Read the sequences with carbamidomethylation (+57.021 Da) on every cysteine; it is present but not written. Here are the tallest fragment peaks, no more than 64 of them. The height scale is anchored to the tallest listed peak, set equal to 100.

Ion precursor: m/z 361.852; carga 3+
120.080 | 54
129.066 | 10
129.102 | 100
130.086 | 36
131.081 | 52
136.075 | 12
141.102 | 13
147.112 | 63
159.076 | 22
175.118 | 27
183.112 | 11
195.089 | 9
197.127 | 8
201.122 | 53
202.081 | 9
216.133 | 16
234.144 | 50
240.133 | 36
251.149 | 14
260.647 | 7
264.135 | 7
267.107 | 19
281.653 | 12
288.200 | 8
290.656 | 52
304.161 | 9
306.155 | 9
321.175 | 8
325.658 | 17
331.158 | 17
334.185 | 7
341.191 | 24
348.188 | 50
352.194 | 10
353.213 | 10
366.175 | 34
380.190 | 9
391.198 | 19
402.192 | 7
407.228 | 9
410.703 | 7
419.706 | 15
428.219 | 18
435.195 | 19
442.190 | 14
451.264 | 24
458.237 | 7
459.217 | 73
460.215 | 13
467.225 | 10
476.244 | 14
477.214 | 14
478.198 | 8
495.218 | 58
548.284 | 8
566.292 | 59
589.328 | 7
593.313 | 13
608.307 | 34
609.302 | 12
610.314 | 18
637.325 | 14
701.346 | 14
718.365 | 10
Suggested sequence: DLHELQNSK (99%)
Formula: C45H74N14O17; Intensity explained: 53%; Backbone bonds with an ion: 7 of 8; Measured neutral mass: 1082.534 Da; Residues whose order the peaks leave open: D1-L2
Assigned peaks: y1-H2O 129.102; y4-NH3 459.217; y1 147.112; b4 495.218; a2 201.122; y3 348.188; y2 234.144; y1-NH3 130.086; b3 366.175; b5 608.307; int HE 267.107; y7(2+) 428.219; y3-NH3 331.158; y2-H2O 216.133; y7-NH3(2+) 419.706; int LH 251.149; y6-NH3 701.346; b4-H2O 477.214; y4 476.244; b8-H2O(2+) 460.215; a4 467.225; y6 718.365; int LHE 380.190; int NS 202.081; y5 589.328; y4-H2O 458.237

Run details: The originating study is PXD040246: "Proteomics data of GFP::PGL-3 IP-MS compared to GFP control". Derived from Caenorhabditis elegans. Digest: trypsin. Which instrument and fragmentation? Orbitrap Exploris 480 and HCD.